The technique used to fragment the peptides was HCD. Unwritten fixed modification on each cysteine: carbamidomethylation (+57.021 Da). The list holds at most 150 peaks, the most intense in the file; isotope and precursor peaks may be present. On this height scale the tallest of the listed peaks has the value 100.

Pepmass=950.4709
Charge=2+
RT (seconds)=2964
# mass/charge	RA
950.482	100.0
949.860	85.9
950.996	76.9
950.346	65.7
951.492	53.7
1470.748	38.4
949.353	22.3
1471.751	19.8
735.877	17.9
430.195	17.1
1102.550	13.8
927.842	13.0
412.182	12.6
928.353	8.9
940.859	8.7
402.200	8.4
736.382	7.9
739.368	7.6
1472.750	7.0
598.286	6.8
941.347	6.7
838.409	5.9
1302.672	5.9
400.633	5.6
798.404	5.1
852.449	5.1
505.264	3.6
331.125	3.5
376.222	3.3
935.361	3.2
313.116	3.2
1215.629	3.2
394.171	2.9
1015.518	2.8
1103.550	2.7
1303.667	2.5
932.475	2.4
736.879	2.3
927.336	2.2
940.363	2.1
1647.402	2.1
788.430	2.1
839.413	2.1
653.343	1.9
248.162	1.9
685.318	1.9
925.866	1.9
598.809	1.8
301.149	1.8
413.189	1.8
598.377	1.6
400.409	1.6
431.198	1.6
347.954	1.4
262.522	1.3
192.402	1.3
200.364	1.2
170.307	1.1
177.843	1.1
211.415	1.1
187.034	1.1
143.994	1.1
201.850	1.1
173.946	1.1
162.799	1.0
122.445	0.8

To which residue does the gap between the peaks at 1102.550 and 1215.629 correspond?
The distance between the peaks is 113.079, which fits the residue mass of leucine or isoleucine (L/I), 113.084.

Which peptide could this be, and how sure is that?
VGGSEPASLSYLSFEGATK, almost certain, 99%

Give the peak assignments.
248.162	y2
301.149	b4
331.125	internal GGSE
376.222	y4
402.200	a5
412.182	b5-H2O
413.189	b5-H2O 13C
430.195	b5
431.198	b5 13C
505.264	y5
598.286	b7
685.318	b8
735.877	y14²⁺
736.382	y14²⁺ 13C
736.879	y14²⁺ 13C2
739.368	y7
798.404	b9
852.449	y8
1015.518	y9
1102.550	y10
1103.550	y10 13C
1215.629	y11
1302.672	y12
1303.667	y12 13C
1470.748	y14
1471.751	y14 13C
1472.750	y14 13C2

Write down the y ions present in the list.
y2, y4, y5, y7, y8, y9, y10, y11, y12 and y14.

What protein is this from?
Exosome complex component RRP40 (EXOSC3, Q9NQT5), residues 133 to 151.

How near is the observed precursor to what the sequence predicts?
That is an error of +0.6 ppm, since the calculated m/z is 950.4704.